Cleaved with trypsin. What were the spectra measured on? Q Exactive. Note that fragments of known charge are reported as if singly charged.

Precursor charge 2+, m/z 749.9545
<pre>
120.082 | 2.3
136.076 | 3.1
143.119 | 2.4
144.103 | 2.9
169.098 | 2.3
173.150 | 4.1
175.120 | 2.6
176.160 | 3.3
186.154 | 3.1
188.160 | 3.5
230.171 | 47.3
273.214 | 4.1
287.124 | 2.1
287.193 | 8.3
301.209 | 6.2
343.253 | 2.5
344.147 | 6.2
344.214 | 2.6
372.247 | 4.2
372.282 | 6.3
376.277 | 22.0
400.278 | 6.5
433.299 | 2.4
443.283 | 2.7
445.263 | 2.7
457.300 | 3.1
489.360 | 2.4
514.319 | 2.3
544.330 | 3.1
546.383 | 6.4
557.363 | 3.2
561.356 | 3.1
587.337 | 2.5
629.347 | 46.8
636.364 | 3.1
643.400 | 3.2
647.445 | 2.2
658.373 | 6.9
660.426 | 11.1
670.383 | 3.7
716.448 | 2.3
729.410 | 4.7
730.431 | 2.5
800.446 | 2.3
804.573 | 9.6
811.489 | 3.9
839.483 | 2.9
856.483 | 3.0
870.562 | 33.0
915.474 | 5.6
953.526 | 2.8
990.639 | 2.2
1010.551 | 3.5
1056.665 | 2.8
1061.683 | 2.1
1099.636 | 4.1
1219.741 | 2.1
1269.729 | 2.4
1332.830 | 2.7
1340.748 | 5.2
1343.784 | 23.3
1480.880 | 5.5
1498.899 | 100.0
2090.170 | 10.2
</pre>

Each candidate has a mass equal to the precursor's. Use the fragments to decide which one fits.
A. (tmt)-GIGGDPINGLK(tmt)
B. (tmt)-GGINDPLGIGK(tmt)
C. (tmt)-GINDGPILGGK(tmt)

Answer: A
b and y ions matched in the spectrum: 14 for A, 7 for B and 8 for C.

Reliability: 0.99
Ion assignments: 230.171: intact tag; 287.193: b1; 372.282: a2; 376.277: y1; 400.278: b2; 457.300: b3; 489.360: y2; 514.319: b4; 546.383: y3; 629.347: b5; 643.400: y4-NH3; 660.426: y4; 811.489: a7; 839.483: b7; 870.562: y6; 953.526: b8; 1010.551: b9; 1099.636: y9; 1498.899: p